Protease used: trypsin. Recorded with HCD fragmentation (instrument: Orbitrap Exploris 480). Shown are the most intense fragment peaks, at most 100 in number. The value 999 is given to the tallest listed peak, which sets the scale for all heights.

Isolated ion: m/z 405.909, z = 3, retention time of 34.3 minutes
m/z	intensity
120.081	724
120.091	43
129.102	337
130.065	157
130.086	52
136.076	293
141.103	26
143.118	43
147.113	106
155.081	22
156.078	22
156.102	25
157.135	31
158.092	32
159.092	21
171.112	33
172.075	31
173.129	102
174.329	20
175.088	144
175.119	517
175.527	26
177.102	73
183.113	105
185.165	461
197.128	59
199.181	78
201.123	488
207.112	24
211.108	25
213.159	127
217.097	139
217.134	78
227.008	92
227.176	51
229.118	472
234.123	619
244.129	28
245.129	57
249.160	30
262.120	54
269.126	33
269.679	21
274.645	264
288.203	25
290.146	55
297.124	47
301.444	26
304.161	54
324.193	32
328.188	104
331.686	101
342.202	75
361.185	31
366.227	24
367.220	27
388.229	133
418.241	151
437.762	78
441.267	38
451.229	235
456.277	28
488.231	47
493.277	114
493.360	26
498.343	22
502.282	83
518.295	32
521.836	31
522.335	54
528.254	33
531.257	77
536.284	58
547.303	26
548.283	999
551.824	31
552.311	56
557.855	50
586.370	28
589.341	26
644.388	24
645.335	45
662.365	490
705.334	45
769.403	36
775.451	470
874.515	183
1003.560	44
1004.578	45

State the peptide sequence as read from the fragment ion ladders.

The precursor, m/z 405.909 with charge state 3+, has neutral mass 1214.705 Da.

Start at 19.018 (water plus a proton) and follow the y series from the C-terminus:
y1 175.119: +156.101 = R
y2 290.146: +115.027 = D
y3 418.241: +128.095 = K
y5 662.365: +244.124 = a gap that may be F + P, or L/I + M (this step gives no order)
y6 775.451: +113.086 = L/I
y7 874.515: +99.064 = V
y8 1003.560: +129.045 = E
Remaining mass between the last y ion and MH+: 212.15 = a gap that may be L/I + V (this step gives no order)

b-ion ladder, read starting at the N-terminus, from a single proton (1.007):
b2 213.159: +212.152 = a gap that may be L/I + V (this step gives no order)
b3 342.202: +129.043 = E
b4 441.267: +99.065 = V

What the steps support is [212.152]EVL[244.124]KDR; they leave the rest open. Any L could be I.

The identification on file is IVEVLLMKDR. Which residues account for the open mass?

212.152 Da is IV, whose residues add up to 212.152.
244.124 Da is LM, whose residues add up to 244.125.
Total: 1214.706 Da calculated, 1214.705 Da from the precursor.

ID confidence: near certain, 99%
Peaks accounted for:
m/z 158.092: y1-NH3+
m/z 175.119: y1+
m/z 185.165: a2+
m/z 213.159: b2+
m/z 290.146: y2+
m/z 324.193: b3-H2O+
m/z 328.188: int VEV
m/z 331.686: y5++
m/z 342.202: b3+
m/z 388.229: y6++
m/z 418.241: y3+
m/z 437.762: y7++
m/z 441.267: b4+
m/z 493.277: y8-H2O++
m/z 502.282: y8++
m/z 645.335: y5-NH3+
m/z 662.365: y5+
m/z 775.451: y6+
m/z 874.515: y7+
m/z 1003.560: y8+